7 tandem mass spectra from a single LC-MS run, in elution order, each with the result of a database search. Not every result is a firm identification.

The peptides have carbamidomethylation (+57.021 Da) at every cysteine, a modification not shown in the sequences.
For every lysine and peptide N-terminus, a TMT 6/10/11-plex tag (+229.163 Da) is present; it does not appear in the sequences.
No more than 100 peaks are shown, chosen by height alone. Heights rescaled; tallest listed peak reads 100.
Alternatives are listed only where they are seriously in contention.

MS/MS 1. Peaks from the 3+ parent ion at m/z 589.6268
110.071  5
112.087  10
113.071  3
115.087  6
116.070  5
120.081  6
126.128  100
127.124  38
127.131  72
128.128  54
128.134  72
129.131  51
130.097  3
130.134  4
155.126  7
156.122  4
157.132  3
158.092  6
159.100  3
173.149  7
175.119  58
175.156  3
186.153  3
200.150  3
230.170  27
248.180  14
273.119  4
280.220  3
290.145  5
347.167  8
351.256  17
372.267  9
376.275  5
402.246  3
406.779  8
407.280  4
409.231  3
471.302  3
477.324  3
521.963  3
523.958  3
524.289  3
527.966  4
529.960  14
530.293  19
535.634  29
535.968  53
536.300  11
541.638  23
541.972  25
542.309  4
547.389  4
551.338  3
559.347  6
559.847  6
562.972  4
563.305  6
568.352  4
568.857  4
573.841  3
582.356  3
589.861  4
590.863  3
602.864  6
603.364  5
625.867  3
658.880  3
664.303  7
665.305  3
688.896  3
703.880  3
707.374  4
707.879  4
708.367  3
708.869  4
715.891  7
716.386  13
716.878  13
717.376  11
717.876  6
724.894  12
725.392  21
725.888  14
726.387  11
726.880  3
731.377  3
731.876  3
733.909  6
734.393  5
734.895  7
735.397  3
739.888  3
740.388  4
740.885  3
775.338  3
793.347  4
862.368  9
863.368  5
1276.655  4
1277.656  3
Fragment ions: 175.12 (y1 +R) | 290.15 (y2 +D) | 372.27 (b2²⁺ +KR) | 158.09 (y1-NH3) | 273.12 (y2-NH3) | 664.30 (y6-CH4SO) | 793.35 (y7-CH4SO) | 406.78 (b3-H3PO4²⁺) | 471.30 (b4-H3PO4²⁺) | 112.09 (imm(R-NH3)) | 120.08 (imm(F)) | 230.17 (cleaved tag) | 126.13 (tag reporter) | 127.12 (tag reporter) | 127.13 (tag reporter) | 128.13 (tag reporter) | 128.13 (tag reporter) | 129.13 (tag reporter) | 130.13 (tag reporter) | 407.28 (b3-H3PO4²⁺ 13C) | 665.31 (y6-CH4SO 13C)
Candidates:
1. KRS(ph)EGFSM(ox)DR, 0.95
Precursor error: -0.1 ppm
Intensity explained: 49%
Bond coverage: 3 of 9
Organism: Homo sapiens

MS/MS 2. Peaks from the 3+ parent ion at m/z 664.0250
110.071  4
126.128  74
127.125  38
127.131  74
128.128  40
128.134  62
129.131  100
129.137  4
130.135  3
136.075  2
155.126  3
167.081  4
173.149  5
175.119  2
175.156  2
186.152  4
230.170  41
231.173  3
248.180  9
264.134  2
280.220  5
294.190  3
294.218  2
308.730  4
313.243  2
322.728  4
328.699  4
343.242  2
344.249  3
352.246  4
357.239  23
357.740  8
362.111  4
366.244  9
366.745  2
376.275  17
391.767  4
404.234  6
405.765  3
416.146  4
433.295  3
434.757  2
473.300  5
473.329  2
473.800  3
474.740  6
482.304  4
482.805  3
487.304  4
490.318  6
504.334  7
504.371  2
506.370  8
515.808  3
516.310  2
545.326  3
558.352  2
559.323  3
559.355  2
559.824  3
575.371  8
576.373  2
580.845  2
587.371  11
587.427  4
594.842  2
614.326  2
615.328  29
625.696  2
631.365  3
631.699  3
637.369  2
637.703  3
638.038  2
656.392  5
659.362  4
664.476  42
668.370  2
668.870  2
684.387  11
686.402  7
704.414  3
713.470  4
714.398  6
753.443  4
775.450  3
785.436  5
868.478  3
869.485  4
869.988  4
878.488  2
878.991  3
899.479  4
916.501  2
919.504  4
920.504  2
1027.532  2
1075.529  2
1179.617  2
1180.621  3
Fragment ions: 376.28 (y1 +K) | 504.33 (y2 +Q) | 575.37 (y3 +A) | 704.41 (y4 +E) | 775.45 (y5 +A) | 919.50 (y7 +GS) | 1179.62 (y9 +PY) | 587.43 (b1 +K) | 294.22 (b1²⁺) | 322.73 (b2²⁺ +G) | 487.30 (y2-NH3) | 686.40 (y4-H2O) | 713.47 (b3-H3PO4) | 357.24 (b3-H3PO4²⁺) | 405.77 (b4-H3PO4²⁺) | 515.81 (b6-H3PO4²⁺) | 559.32 (b7-H3PO4²⁺) | 594.84 (b8-H3PO4²⁺) | 659.36 (b9-H3PO4²⁺) | 631.37 (prec-H3PO4³⁺) | 136.08 (imm(Y)) | 230.17 (cleaved tag) | 126.13 (tag reporter) | 127.13 (tag reporter) | 127.13 (tag reporter) | 128.13 (tag reporter) | 128.13 (tag reporter) | 129.13 (tag reporter) | 129.14 (tag reporter) | 130.14 (tag reporter) | 231.17 (cleaved tag 13C) | 357.74 (b3-H3PO4²⁺ 13C) | 516.31 (b6-H3PO4²⁺ 13C) | 559.82 (b7-H3PO4²⁺ 13C) | 576.37 (y3 13C) | 631.70 (prec-H3PO4³⁺ 13C) | 920.50 (y7 13C) | 1180.62 (y9 13C)
Candidates:
1. KGS(ph)PYGSAEAQK, 0.99
Precursor error: -0.5 ppm
Intensity explained: 66%
Bond coverage: 9 of 11
Organism: Homo sapiens

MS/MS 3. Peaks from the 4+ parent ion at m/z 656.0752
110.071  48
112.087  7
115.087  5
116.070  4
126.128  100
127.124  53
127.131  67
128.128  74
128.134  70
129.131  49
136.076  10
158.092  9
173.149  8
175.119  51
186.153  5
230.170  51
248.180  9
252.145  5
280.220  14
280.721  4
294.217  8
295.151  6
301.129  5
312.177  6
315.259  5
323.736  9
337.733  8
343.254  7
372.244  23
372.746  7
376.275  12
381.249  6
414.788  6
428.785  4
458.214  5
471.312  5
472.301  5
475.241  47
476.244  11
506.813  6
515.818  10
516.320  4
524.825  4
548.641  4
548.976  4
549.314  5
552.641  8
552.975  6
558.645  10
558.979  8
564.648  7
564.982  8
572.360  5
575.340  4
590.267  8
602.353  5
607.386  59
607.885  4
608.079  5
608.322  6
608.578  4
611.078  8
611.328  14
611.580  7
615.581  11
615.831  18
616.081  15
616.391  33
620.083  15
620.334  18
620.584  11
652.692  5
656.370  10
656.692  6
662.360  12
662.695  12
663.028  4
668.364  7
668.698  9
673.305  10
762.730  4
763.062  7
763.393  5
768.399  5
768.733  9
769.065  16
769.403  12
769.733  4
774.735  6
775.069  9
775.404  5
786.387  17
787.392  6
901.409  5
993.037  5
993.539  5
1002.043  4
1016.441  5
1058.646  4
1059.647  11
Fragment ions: 175.12 (y1 +R) | 312.18 (y2 +H) | 475.24 (y3 +Y) | 590.27 (y4 +D) | 294.22 (b1²⁺ +K) | 337.73 (b2²⁺ +S) | 158.09 (y1-NH3) | 295.15 (y2-NH3) | 458.21 (y3-NH3) | 673.31 (y5-CH4SO) | 786.39 (y6-CH4SO) | 901.41 (y7-CH4SO) | 1016.44 (y8-CH4SO) | 372.24 (b3-H3PO4²⁺) | 428.79 (b4-H3PO4²⁺) | 472.30 (b5-H3PO4²⁺) | 515.82 (b6-H3PO4²⁺) | 572.36 (b7-H3PO4²⁺) | 110.07 (imm(H)) | 112.09 (imm(R-NH3)) | 136.08 (imm(Y)) | 230.17 (cleaved tag) | 126.13 (tag reporter) | 127.12 (tag reporter) | 127.13 (tag reporter) | 128.13 (tag reporter) | 128.13 (tag reporter) | 129.13 (tag reporter) | 372.75 (b3-H3PO4²⁺ 13C) | 476.24 (y3 13C) | 516.32 (b6-H3PO4²⁺ 13C) | 787.39 (y6-CH4SO 13C)
Candidates:
1. KSS(ph)ISSISGRDDLM(ox)DYHR, 0.65
2. KSSISS(ph)ISGRDDLM(ox)DYHR, 0.15
3. KSSIS(ph)SISGRDDLM(ox)DYHR, 0.10
4. KS(ph)SISSISGRDDLM(ox)DYHR, 0.05
The doubt is over which residue is modified.
Organism: Homo sapiens

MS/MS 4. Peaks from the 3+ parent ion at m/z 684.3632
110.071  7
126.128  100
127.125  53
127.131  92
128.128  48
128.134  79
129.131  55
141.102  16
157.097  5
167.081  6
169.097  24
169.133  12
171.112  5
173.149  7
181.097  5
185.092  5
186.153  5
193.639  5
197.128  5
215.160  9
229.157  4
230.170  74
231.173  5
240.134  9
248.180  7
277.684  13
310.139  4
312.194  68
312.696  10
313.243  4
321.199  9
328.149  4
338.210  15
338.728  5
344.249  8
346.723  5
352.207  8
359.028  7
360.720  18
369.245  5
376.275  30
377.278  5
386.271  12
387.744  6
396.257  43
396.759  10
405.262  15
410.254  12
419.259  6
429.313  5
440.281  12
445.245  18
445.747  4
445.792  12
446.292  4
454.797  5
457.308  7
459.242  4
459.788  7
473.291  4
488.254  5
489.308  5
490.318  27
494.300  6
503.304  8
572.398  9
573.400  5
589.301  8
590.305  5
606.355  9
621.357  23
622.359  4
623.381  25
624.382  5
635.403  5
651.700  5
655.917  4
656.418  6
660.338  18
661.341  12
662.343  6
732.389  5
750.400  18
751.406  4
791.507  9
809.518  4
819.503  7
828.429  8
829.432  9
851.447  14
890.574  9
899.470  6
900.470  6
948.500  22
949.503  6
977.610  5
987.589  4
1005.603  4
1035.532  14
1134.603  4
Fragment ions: 376.28 (y1 +K) | 490.32 (y2 +N) | 621.36 (y3 +M) | 750.40 (y4 +E) | 851.45 (y5 +T) | 948.50 (y6 +P) | 1035.53 (y7 +S) | 1134.60 (y8 +V) | 386.27 (b1 +R) | 193.64 (b1²⁺) | 457.31 (b2 +A) | 229.16 (b2²⁺) | 277.68 (b3²⁺ +P) | 459.24 (b6²⁺ +S(ph)PV) | 473.29 (y2-NH3) | 732.39 (y4-H2O) | 440.28 (b2-NH3) | 623.38 (b4-H3PO4) | 312.19 (b4-H3PO4²⁺) | 360.72 (b5-H3PO4²⁺) | 819.50 (b6-H3PO4) | 899.47 (b6-H2O) | 410.25 (b6-H3PO4²⁺) | 459.79 (b7-H3PO4²⁺) | 1005.60 (b8-H3PO4) | 503.30 (b8-H3PO4²⁺) | 429.31 (a2) | 651.70 (prec-H3PO4³⁺) | 141.10 (int AP-CO) | 157.10 (int SP-CO) | 167.08 (int SP-H2O) | 169.10 (int AP) | 169.13 (int PV-CO) | 185.09 (int SP) | 197.13 (int PV) | 310.14 (int PTE-H2O) | 328.15 (int PTE) | 230.17 (cleaved tag) | 126.13 (tag reporter) | 127.13 (tag reporter) | 127.13 (tag reporter) | 128.13 (tag reporter) | 128.13 (tag reporter) | 129.13 (tag reporter) | 231.17 (cleaved tag 13C) | 312.70 (b4-H3PO4²⁺ 13C) | 377.28 (y1 13C) | 622.36 (y3 13C) | 624.38 (b4-H3PO4 13C) | 751.41 (y4 13C) | 900.47 (b6-H2O 13C) | 949.50 (y6 13C)
Candidates:
1. RAPS(ph)PVVSPTEMNK, 0.99
Precursor error: -0.5 ppm
Intensity explained: 72%
Bond coverage: 11 of 13
Organism: Homo sapiens

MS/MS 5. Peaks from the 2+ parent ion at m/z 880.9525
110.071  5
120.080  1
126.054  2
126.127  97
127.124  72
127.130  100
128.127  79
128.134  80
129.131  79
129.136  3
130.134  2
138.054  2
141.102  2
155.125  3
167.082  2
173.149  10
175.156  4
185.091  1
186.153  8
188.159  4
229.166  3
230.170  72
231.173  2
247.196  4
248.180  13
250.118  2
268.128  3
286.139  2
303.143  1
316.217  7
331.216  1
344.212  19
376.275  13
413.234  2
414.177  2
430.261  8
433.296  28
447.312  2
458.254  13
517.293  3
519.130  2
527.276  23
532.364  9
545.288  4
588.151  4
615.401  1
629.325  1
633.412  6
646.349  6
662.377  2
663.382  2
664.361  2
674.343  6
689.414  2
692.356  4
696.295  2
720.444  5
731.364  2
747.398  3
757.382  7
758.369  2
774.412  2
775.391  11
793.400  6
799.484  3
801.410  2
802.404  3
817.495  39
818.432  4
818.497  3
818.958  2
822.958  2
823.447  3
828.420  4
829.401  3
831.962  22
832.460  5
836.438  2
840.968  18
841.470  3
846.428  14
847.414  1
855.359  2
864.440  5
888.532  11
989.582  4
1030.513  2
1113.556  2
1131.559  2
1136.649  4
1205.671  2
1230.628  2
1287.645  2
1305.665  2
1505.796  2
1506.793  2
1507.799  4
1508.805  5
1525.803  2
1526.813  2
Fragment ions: 376.28 (y1 +K) | 433.30 (y2 +G) | 532.36 (y3 +V) | 633.41 (y4 +T) | 720.44 (y5 +S) | 817.50 (y6 +P) | 888.53 (y7 +A) | 989.58 (y8 +T) | 1136.65 (y9 +F) | 344.21 (b1 +N) | 458.25 (b2 +N) | 615.40 (y4-H2O) | 799.48 (y6-H2O) | 1205.67 (y10-H3PO4) | 527.28 (b3-H3PO4) | 674.34 (b4-H3PO4) | 775.39 (b5-H3PO4) | 855.36 (b5-H2O) | 846.43 (b6-H3PO4) | 1030.51 (b8-H3PO4) | 1131.56 (b9-H3PO4) | 1230.63 (b10-H3PO4) | 1287.65 (b11-H3PO4) | 316.22 (a1) | 430.26 (a2) | 831.96 (prec-H3PO4²⁺) | 167.08 (int PS-H2O) | 185.09 (int PS) | 268.13 (int PST-H2O) | 286.14 (int PST) | 120.08 (imm(F)) | 230.17 (cleaved tag) | 126.13 (tag reporter) | 127.12 (tag reporter) | 127.13 (tag reporter) | 128.13 (tag reporter) | 128.13 (tag reporter) | 129.13 (tag reporter) | 129.14 (tag reporter) | 130.13 (tag reporter) | 231.17 (cleaved tag 13C) | 818.50 (y6 13C) | 832.46 (prec-H3PO4²⁺ 13C)
Candidates:
1. NNS(ph)FTAPSTVGK, 0.95
Precursor error: -0.4 ppm
Intensity explained: 81%
Bond coverage: 11 of 11
Organism: Homo sapiens

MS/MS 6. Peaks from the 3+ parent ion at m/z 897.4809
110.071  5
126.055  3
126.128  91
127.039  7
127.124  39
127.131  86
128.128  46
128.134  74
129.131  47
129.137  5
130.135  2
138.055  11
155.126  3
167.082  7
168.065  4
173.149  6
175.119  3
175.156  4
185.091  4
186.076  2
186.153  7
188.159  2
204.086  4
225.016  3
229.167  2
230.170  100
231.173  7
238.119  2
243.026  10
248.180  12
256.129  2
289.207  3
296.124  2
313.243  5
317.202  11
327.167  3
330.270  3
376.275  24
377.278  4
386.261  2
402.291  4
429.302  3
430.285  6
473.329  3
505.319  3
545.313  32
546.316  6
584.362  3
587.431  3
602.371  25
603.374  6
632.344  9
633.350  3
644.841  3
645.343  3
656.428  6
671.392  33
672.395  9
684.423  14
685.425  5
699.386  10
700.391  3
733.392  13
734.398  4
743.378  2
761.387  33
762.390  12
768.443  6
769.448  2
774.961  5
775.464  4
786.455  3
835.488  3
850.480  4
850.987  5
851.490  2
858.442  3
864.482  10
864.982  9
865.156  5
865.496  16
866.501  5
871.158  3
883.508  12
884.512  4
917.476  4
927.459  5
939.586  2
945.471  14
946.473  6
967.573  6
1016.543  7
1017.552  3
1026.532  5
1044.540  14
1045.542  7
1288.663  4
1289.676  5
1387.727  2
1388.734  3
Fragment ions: 376.28 (y1 +K) | 505.32 (y2 +E) | 602.37 (y3 +P) | 317.20 (b1 +S) | 430.29 (b2 +L) | 545.31 (b3 +D) | 632.34 (b4 +S) | 761.39 (b5 +E) | 858.44 (b6 +P) | 945.47 (b7 +S) | 1044.54 (b8 +V) | 864.48 (b13²⁺) | 584.36 (y3-H2O) | 671.39 (y4-H3PO4) | 768.44 (y5-H3PO4) | 865.50 (y6-H3PO4) | 774.96 (y11-H3PO4²⁺) | 743.38 (b5-H2O) | 927.46 (b7-H2O) | 1026.53 (b8-H2O) | 289.21 (a1) | 402.29 (a2) | 733.39 (a5) | 917.48 (a7) | 1016.54 (a8) | 167.08 (int PS-H2O) | 185.09 (int PS) | 238.12 (int PSA-H2O) | 256.13 (int PSA) | 327.17 (int PSAA) | 429.30 (int AK) | 684.42 (int PSAAK) | 230.17 (cleaved tag) | 126.13 (tag reporter) | 127.12 (tag reporter) | 127.13 (tag reporter) | 128.13 (tag reporter) | 128.13 (tag reporter) | 129.13 (tag reporter) | 129.14 (tag reporter) | 130.14 (tag reporter) | 231.17 (cleaved tag 13C) | 377.28 (y1 13C) | 546.32 (b3 13C) | 603.37 (y3 13C) | 633.35 (b4 13C) | 672.40 (y4-H3PO4 13C) | 685.43 (int PSAAK 13C) | 734.40 (a5 13C) | 762.39 (b5 13C) | 769.45 (y5-H3PO4 13C) | 775.46 (y11-H3PO4²⁺ 13C) | 864.98 (b13²⁺ 13C) | 866.50 (y6-H3PO4 13C) | 946.47 (b7 13C) | 1017.55 (a8 13C) | 1045.54 (b8 13C)
Candidates:
1. SLDSEPSVPSAAKPPS(ph)PEK, 0.99
Precursor error: +0.9 ppm
Intensity explained: 82%
Bond coverage: 12 of 18
Organism: Homo sapiens

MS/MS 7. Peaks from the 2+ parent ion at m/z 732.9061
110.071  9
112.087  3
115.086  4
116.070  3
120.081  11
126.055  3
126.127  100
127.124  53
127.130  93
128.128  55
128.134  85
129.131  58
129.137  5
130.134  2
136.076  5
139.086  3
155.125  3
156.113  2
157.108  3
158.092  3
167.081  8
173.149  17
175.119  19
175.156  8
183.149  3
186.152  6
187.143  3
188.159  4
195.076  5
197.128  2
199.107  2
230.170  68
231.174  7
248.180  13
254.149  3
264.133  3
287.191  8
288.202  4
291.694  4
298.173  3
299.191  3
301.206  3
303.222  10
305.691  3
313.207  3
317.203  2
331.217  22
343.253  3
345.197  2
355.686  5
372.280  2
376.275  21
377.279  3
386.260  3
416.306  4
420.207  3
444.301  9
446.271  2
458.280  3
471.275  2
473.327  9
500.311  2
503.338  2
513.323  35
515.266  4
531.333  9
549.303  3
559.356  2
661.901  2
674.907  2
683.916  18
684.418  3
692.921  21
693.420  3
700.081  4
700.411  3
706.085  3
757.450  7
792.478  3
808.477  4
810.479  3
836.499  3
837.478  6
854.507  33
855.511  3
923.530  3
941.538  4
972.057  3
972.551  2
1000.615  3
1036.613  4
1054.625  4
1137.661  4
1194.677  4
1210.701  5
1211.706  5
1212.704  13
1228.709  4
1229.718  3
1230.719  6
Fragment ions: 175.12 (y1 +R) | 288.20 (y2 +L) | 446.27 (y4 +GT) | 559.36 (y5 +L) | 757.45 (y7 +PT) | 854.51 (y8 +P) | 331.22 (b1 +T) | 444.30 (b2 +I) | 157.11 (y1-H2O) | 158.09 (y1-NH3) | 836.50 (y8-H2O) | 837.48 (y8-NH3) | 923.53 (y9-H3PO4) | 1036.61 (y10-H3PO4) | 513.32 (b3-H3PO4) | 808.48 (b6-H3PO4) | 303.22 (a1) | 416.31 (a2) | 683.92 (prec-H3PO4²⁺) | 112.09 (imm(R-NH3)) | 230.17 (cleaved tag) | 126.13 (tag reporter) | 127.12 (tag reporter) | 127.13 (tag reporter) | 128.13 (tag reporter) | 128.13 (tag reporter) | 129.13 (tag reporter) | 129.14 (tag reporter) | 130.13 (tag reporter) | 231.17 (cleaved tag 13C) | 684.42 (prec-H3PO4²⁺ 13C) | 855.51 (y8 13C)
Candidates:
1. TIS(ph)PPTLGTLR, 0.99
Precursor error: +1.7 ppm
Intensity explained: 69%
Bond coverage: 8 of 10
Organism: Homo sapiens

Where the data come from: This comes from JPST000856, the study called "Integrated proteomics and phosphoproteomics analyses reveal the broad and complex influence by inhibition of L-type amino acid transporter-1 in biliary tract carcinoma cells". The sample originates from Homo sapiens. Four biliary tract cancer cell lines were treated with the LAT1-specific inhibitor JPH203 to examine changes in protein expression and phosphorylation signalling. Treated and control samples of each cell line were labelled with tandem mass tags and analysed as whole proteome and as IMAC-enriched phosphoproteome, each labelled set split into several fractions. Sample details: strain: HuCCT1; material: biliary tract cancer cells; extract: IMAC phosphopeptide enrichment. Digestion protease: trypsin. The spectra were recorded on Q Exactive.